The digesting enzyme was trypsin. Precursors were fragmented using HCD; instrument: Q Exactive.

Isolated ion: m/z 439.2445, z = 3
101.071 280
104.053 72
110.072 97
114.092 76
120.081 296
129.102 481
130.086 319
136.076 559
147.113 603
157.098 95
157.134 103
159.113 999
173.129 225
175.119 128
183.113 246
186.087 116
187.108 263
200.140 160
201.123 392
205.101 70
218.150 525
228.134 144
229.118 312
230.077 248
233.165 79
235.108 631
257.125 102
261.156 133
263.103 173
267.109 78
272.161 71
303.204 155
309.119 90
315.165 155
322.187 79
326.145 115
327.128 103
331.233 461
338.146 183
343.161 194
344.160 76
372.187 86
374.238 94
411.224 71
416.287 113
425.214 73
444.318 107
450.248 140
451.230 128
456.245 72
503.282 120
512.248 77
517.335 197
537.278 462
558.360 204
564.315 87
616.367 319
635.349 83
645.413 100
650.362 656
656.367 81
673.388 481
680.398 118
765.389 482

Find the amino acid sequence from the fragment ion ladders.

The precursor ion (m/z 439.2445, charge 3+) has a neutral mass of 1314.712 Da.

y series read C-terminus first; origin at water plus a proton (19.018):
y1 147.113: +128.095 = K
y2 218.150: +71.037 = A
y3 331.233: +113.083 = L/I
y4 444.318: +113.085 = L/I
y5 558.360: +114.042 = N
y6 673.388: +115.028 = D
MH+ minus the last y ion: 642.33 = an unassigned stretch

b ions: N-terminus first, starting mass one proton (1.007):
b2 187.108: +186.101 = perhaps S + V (order unknown)
b3 315.165: +128.057 = Q
b4 372.187: +57.022 = G

Across the two ladders, b 372.187 to the complement of y 673.388: 271.15 = an unassigned stretch

What the steps support is (186.101 Da)QG(271.15 Da)DNLLAK; they leave the rest open. I and L are not distinguished.

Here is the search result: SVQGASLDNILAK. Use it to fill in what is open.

186.101 = SV (calculated 186.100)
271.15 = ASL (calculated 271.153)
Calculated mass 1314.714 Da; observed 1314.712 Da.

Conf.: confident
Ions assigned:
101.071: immonium Q
129.102: y1-H2O
130.086: y1-NH3
147.113: y1
159.113: a2
187.108: b2
200.140: y2-H2O
201.123: y2-NH3
218.150: y2
257.125: int QGA
272.161: int ASL
315.165: b3
331.233: y3
343.161: int LDN
372.187: b4
425.214: b5-H2O
444.318: y4
456.245: int LDNI
512.248: b6-H2O
558.360: y5
656.367: y6-NH3
673.388: y6